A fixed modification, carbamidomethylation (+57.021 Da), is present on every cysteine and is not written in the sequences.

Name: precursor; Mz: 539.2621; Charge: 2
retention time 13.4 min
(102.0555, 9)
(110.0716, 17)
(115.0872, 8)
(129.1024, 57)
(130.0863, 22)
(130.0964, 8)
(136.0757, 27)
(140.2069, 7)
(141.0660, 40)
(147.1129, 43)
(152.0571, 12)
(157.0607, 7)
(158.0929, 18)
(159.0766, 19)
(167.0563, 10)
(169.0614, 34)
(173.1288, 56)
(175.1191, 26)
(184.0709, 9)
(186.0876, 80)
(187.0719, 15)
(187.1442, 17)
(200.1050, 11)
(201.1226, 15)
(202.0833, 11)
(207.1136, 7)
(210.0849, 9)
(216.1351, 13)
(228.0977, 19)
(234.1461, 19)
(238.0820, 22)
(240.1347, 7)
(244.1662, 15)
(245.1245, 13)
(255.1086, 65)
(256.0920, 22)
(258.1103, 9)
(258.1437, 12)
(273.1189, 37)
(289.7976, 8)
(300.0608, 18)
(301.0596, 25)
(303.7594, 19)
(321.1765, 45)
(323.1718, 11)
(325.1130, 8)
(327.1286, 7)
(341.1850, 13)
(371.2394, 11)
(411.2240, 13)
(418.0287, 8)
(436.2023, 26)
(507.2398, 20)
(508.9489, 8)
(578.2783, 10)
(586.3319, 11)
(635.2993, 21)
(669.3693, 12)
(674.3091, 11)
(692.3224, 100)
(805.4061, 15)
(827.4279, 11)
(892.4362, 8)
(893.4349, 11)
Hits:
- ANSLGGAADSSK, 0.99
Theoretical neutral mass: 1076.5098 Da | Matched intensity: 65% | Bond coverage: 10 of 11 | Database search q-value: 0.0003 | Organism: Drosophila melanogaster | Precursor neutral mass: 1076.510 Da
Matched peaks:
| m/z | ion |
|---|---|
| 129.1024 | y1-H2O |
| 130.0863 | y1-NH3 |
| 147.1129 | y1 |
| 158.0929 | a2 |
| 159.0766 | internal AD-CO |
| 169.0614 | b2-NH3 |
| 173.1288 | internal SL-CO |
| 184.0709 | internal NS-H2O |
| 186.0876 | b2 |
| 187.0719 | internal AD |
| 200.1050 | internal GAA |
| 201.1226 | internal SL |
| 202.0833 | internal NS |
| 216.1351 | y2-H2O |
| 234.1461 | y2 |
| 240.1347 | internal SLG-H2O |
| 245.1245 | a3 |
| 255.1086 | b3-H2O |
| 256.0920 | b3-NH3 |
| 258.1103 | internal AAD |
| 258.1437 | internal SLG |
| 273.1189 | b3 |
| 321.1765 | y3 |
| 436.2023 | y4 |
| 507.2398 | y5 |
| 578.2783 | y6 |
| 635.2993 | y7 |
| 674.3091 | y8-H2O |
| 692.3224 | y8 |
| 805.4061 | y9 |
| 892.4362 | y10 |

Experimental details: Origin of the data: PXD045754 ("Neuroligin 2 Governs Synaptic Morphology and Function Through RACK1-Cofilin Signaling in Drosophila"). Taxon: Drosophila melanogaster. Sample details: extract: affinity pull-down. Proteins were proteolysed with trypsin. Spectra were acquired by HCD fragmentation; the instrument was Q Exactive.